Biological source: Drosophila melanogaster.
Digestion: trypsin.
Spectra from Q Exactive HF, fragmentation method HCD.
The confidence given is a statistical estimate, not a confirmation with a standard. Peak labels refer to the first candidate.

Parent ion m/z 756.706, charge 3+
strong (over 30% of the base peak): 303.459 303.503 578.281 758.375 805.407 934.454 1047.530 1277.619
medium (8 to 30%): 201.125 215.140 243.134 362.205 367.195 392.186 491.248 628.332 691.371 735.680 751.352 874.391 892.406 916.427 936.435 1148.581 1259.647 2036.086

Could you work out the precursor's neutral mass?
In daltons, 2267.096, from (m/z − 1.00728) × 3.

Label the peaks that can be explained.
201.125 LS internal, 215.140 a2, 243.134 b2, 362.205 y3, 491.248 y4, 578.281 y5, 691.371 y6, 805.407 y7, 874.391 b8-H2O, 892.406 b8, 916.427 y8-H2O, 934.454 y8, 1047.530 y9, 1148.581 y10, 1277.619 y11

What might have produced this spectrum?
- ELYVSENGVETIENLSENTK - 90%

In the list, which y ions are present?
y3, y4, y5, y6, y7, y8, y9, y10 and y11.

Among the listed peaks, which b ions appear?
b2 and b8.

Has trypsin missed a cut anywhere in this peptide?
Missed sites: 0.